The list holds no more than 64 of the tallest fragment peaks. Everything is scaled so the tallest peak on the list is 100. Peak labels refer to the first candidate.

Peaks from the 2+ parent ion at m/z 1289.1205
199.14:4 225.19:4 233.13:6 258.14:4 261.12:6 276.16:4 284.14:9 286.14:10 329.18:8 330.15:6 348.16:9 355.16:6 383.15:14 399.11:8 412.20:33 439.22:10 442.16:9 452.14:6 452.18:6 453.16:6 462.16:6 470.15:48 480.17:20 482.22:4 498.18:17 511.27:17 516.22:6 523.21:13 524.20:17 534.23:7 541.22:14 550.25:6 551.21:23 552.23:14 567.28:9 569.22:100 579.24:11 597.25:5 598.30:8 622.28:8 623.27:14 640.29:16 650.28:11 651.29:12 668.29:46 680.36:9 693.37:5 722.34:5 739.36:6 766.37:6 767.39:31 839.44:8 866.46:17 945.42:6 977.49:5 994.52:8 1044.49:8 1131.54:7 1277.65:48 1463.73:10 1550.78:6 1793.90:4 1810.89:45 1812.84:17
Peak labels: y2 +EK = 276.16; y3 +Y = 439.22; y4 +Q = 567.28; y5 +L = 680.36; y6 +S = 767.39; y7 +V = 866.46; y8 +Q = 994.52; y10 +PW = 1277.65; y11 +W = 1463.73; y12 +S = 1550.78; y14 +PY = 1810.89; b2 +VV = 199.14; b5 +N[Ammonia-loss]GE = 482.22; b6 +D = 597.25; b7 +A = 668.29; y2-H2O = 258.14; y4-NH3 = 550.25; y8-NH3 = 977.49; b6-H2O = 579.24; b7-H2O = 650.28; a7 = 640.29; int. DAV = 286.14; int. SLQ = 329.18; int. PYS-H2O = 330.15; int. PYS = 348.16; int. VN[Ammonia-loss]GE = 383.15; int. N[Ammonia-loss]GED = 399.11; int. PWQ = 412.20; int. PWQV = 511.27; int. PYSW = 534.23; int. PWQVS = 598.30
Best hit: VVN[Ammonia-loss]GEDAVPYSWPWQVSLQYEK (likely)

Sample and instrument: Recorded for this sample: organism: human gut metagenome; material: feces. The peptides come from proteins digested with trypsin. Data acquired on Q Exactive HF.